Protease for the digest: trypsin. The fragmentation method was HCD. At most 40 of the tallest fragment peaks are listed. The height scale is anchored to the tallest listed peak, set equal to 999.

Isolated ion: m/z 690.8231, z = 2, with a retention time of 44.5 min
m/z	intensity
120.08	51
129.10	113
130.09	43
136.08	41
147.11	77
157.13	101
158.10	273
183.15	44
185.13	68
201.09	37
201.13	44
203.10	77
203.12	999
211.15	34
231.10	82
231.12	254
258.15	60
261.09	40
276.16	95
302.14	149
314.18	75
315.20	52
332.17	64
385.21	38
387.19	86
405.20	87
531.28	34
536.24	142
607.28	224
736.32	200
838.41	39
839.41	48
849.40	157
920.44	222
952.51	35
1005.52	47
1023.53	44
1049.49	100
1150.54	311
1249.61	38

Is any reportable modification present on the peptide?
No, nothing to report.

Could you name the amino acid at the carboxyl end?
Lysine, K.

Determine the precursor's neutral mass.
The neutral mass is 1379.632 Da, from (m/z − 1.00728) × 2.

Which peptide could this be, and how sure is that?
1) MVTEALEAMEEK, 99%

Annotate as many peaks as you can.
y1-H2O: 129.10
y1-NH3: 130.09
y1: 147.11
int(AL-CO): 157.13
int(AL): 185.13
int(EA): 201.09
int(VT): 201.13
a2: 203.12
y2-H2O: 258.15
int(ME): 261.09
y2: 276.16
int(TEA): 302.14
int(EAL): 314.18
b3: 332.17
int(ALEA): 385.21
y3-H2O: 387.19
y3: 405.20
y4: 536.24
y5: 607.28
y6: 736.32
y7: 849.40
y8: 920.44
y9: 1049.49
y10: 1150.54
y11: 1249.61

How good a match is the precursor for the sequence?
Taking 690.8229 as the calculated m/z, the error equals +0.3 ppm.

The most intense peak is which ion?
m/z 203.12 is labelled a2, which refers to the first 2 residues (MV), charge 1+, minus CO.